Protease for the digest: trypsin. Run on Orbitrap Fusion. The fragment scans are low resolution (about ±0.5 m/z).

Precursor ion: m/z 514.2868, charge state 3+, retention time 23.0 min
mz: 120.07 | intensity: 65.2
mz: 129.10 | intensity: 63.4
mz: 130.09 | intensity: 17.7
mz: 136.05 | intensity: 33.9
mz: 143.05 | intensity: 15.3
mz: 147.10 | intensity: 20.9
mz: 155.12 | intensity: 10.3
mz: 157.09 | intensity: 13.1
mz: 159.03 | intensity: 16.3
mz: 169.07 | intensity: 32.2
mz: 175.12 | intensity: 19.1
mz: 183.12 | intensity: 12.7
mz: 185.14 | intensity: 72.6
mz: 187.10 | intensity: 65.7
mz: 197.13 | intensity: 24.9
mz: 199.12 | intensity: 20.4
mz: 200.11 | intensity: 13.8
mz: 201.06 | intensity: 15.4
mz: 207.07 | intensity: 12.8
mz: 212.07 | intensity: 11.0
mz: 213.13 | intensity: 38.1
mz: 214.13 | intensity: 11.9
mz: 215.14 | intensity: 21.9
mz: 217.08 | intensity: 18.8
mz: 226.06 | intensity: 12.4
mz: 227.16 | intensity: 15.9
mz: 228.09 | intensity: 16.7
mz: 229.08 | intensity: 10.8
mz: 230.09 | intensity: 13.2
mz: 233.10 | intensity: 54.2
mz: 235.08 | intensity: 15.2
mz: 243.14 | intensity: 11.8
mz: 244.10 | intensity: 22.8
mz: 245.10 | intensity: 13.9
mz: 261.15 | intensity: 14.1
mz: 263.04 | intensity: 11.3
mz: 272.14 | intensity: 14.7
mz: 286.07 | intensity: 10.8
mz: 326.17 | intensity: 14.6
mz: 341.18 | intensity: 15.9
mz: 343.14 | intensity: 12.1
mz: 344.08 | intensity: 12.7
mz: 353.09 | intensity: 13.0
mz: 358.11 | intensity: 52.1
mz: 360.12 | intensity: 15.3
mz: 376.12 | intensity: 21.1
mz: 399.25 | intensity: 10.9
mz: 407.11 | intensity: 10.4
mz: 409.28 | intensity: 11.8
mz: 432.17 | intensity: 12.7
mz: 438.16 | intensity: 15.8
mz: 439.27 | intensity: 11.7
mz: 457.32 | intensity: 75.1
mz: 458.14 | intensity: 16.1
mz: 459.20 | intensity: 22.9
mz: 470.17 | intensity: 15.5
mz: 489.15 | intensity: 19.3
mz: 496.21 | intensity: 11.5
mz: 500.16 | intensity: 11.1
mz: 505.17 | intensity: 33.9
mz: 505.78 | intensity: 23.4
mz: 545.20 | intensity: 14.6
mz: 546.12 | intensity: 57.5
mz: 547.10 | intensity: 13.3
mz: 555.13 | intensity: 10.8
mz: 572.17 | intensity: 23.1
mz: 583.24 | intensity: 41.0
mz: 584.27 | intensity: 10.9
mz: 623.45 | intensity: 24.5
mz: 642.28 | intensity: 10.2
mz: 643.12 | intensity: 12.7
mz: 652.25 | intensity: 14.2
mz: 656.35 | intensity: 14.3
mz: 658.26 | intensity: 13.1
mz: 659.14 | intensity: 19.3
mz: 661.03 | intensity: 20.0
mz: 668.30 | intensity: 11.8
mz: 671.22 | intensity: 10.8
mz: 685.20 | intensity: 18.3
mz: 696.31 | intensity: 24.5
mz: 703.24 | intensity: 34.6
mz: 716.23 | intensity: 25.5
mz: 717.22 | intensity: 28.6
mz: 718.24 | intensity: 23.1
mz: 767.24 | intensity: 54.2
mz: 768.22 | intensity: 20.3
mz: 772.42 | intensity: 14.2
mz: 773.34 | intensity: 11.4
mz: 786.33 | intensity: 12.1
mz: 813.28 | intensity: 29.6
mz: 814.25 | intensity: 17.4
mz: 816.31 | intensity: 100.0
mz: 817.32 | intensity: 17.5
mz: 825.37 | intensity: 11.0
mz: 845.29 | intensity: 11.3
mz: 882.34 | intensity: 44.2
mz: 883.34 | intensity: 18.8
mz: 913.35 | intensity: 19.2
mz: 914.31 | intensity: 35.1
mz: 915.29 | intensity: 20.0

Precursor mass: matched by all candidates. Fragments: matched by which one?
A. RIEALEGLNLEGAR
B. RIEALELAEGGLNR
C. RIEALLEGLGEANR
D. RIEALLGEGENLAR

C = RIEALLEGLGEANR.

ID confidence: high, 99%
Ion assignments:
y3 360.12
y4 489.15
y5 546.12
y6 659.14
y7 716.23
y8 845.29
b4 470.17
b5 583.24
b6 696.31
b7 825.37
b8 882.34
a1 129.10
y5 iso1 547.10
b5 iso1 584.27
b8 iso1 883.34